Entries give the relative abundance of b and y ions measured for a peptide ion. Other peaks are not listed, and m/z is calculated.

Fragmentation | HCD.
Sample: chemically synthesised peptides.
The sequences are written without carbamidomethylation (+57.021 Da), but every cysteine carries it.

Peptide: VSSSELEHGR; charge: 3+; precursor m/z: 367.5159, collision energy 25
175.1190 (101)[y1+] 185.1033 (25)[y3++] 187.1077 (104)[b2+] 232.1404 (98)[y2+] 306.1666 (59)[y5++] 369.1993 (205)[y3+] 370.6879 (80)[y6++] 414.2039 (352)[y7++]
457.7200 (617)[y8++] 498.2419 (287)[y4+] 501.2360 (1000)[y9++] 611.3260 (221)[y5+] 740.3686 (129)[y6+] 827.4006 (139)[y7+]

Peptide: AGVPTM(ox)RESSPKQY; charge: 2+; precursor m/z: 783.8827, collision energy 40
129.0659 (349)[b2+] 182.0812 (1000)[y1+] 228.1343 (501)[b3+] 310.1397 (674)[y2+] 325.1870 (68)[b4+] 419.7007 (212)[y7++] 438.2347 (490)[y3+] 497.7513 (79)[y8++]
535.2875 (528)[y4+] 571.2690 (201)[y9++] 573.2701 (47)[b6+] 622.3195 (93)[y5+] 629.3165 (75)[b12++] 670.3192 (99)[y11++] 693.3457 (167)[b13++] 709.3515 (43)[y6+]
729.3712 (52)[b7+] 838.3941 (117)[y7+] 858.4138 (59)[b8+] 945.4459 (127)[b9+] 994.4952 (151)[y8+] 1032.4779 (543)[b10+] 1141.5306 (45)[y9+] 1242.5784 (85)[y10+]
1257.6256 (251)[b12+] 1339.6311 (208)[y11+]

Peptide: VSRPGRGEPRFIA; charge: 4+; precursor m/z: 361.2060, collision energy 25
172.1080 (1)[b3++] 187.1077 (2)[b2+] 203.1390 (2)[y2+] 302.1843 (1)[y5++] 343.2088 (2)[b3+] 364.8722 (94)[b10+++] 367.2051 (3)[y10+++] 413.8950 (87)[b11+++]
419.2388 (24)[y11+++] 420.2278 (19)[b8++] 448.2495 (1000)[y12+++] 451.5897 (80)[b12+++] 501.7776 (4)[y9++] 550.3040 (38)[y10++] 603.3613 (12)[y5+] 620.3389 (4)[b11++]

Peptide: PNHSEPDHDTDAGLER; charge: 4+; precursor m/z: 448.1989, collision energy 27
175.1190 (173)[y1+] 209.1264 (142)[y3++] 218.6006 (80)[b4++] 283.1219 (356)[b5++] 304.1616 (792)[y2+] 343.8055 (154)[b9+++] 349.1619 (104)[b3+] 415.8304 (518)[b11+++]
417.2456 (382)[y3+] 439.5095 (100)[b12+++] 474.2671 (933)[y4+] 515.2047 (172)[b9++] 545.3042 (281)[y5+] 565.2365 (148)[b5+] 613.2758 (373)[y11++] 623.2420 (1000)[b11++]
658.7606 (156)[b12++] 660.3311 (143)[y6+] 687.2712 (476)[b13++]

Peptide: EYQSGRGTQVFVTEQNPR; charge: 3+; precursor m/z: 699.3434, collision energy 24
175.1190 (32)[y1+] 272.1717 (129)[y2+] 293.1132 (44)[b2+] 372.6854 (105)[y6++] 386.2146 (122)[y3+] 421.1718 (35)[b3+] 422.2196 (67)[y7++] 440.2014 (16)[b8++]
495.7538 (106)[y8++] 504.2307 (168)[b9++] 508.2038 (18)[b4+] 514.2732 (240)[y4+] 553.7649 (325)[b10++] 627.2991 (265)[b11++] 643.3158 (297)[y5+] 676.8333 (89)[b12++]
727.3572 (82)[b13++] 744.3635 (1000)[y6+] 766.4024 (10)[y13++] 794.9131 (70)[y14++] 838.4291 (277)[y15++] 843.4319 (570)[y7+] 879.3955 (25)[b8+] 902.4584 (264)[y16++]
961.4556 (18)[b17++] 990.5003 (389)[y8+] 1007.4541 (106)[b9+] 1106.5225 (191)[b10+] 1253.5909 (83)[b11+] 1352.6593 (35)[b12+]

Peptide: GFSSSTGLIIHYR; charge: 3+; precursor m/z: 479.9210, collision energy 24
175.1190 (28)[y1+] 205.0972 (158)[b2+] 238.1242 (9)[y3++] 292.1292 (40)[b3+] 294.6663 (23)[y4++] 338.1823 (44)[y2+] 351.2083 (24)[y5++] 407.7503 (7)[y6++]
436.2610 (51)[y7++] 475.2412 (107)[y3+] 486.7849 (102)[y8++] 530.3009 (186)[y9++] 573.8170 (215)[y10++] 588.3253 (140)[y4+] 617.3329 (1000)[y11++] 701.4093 (126)[y5+]
814.4934 (31)[y6+] 871.5148 (65)[y7+] 972.5625 (24)[y8+] 1059.5946 (22)[y9+]

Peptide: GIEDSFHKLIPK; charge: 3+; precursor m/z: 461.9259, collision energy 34
147.1128 (159)[y1+] 171.1128 (184)[b2+] 244.1656 (1000)[y2+] 300.1554 (8)[b3+] 357.2496 (55)[y3+] 368.2474 (62)[y6++] 441.7816 (29)[y7++] 470.3337 (22)[y4+]
485.2976 (109)[y8++] 542.8111 (99)[y9++] 598.4286 (44)[y5+] 607.3324 (233)[y10++] 735.4875 (46)[y6+] 882.5560 (9)[y7+] 969.5880 (10)[y8+]

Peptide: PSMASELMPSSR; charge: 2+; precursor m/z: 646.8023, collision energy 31
175.1190 (97)[y1+] 185.0921 (477)[b2+] 262.1510 (15)[y2+] 316.1326 (310)[b3+] 349.1830 (18)[y3+] 387.1697 (221)[b4+] 446.2358 (666)[y4+] 474.2017 (44)[b5+]
577.2762 (451)[y5+] 603.2443 (69)[b6+] 690.3604 (519)[y6+] 716.3284 (75)[b7+] 819.4029 (390)[y7+] 847.3688 (48)[b8+] 906.4349 (1000)[y8+] 977.4720 (815)[y9+]
1108.5126 (538)[y10+] 1195.5446 (527)[y11+]

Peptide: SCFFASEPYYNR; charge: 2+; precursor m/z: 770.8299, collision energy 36
175.1190 (134)[y1+] 248.0699 (701)[b2+] 289.1619 (76)[y2+] 395.1384 (227)[b3+] 452.2252 (67)[y3+] 615.2885 (34)[y4+] 712.3413 (1000)[y5+] 841.3839 (115)[y6+]
928.4159 (538)[y7+] 999.4531 (553)[y8+] 1146.5215 (416)[y9+] 1293.5898 (245)[y10+]

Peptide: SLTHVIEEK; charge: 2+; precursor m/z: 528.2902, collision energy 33
147.1128 (479)[y1+] 201.1234 (470)[b2+] 276.1554 (499)[y2+] 302.1711 (94)[b3+] 377.7083 (502)[y6++] 390.7162 (20)[b7++] 405.1980 (125)[y3+] 428.2322 (1000)[y7++]
439.2299 (306)[b4+] 484.7742 (124)[y8++] 518.2820 (337)[y4+] 538.2984 (438)[b5+] 617.3505 (470)[y5+] 651.3824 (171)[b6+] 754.4094 (420)[y6+] 780.4250 (237)[b7+]
855.4570 (543)[y7+] 909.4677 (113)[b8+]